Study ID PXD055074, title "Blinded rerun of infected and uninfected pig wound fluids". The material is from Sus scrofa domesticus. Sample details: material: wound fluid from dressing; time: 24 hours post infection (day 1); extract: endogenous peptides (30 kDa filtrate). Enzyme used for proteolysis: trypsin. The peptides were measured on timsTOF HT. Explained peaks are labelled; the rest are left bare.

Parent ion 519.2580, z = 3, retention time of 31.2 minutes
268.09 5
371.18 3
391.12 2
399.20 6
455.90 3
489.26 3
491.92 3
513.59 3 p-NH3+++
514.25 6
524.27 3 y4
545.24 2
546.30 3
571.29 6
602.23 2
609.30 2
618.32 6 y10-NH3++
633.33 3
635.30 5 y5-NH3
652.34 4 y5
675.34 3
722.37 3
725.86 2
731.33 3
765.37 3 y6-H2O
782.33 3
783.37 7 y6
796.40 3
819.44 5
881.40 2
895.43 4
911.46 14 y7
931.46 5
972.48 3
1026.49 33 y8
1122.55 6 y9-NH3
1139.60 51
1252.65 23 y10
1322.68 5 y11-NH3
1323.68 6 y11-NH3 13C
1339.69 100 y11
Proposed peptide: DTSLLDKMQDYVK - confident
Modified residues: none; Error: -5.0 ppm; Bonds covered: 7 of 12; Observed mass: 1554.752 Da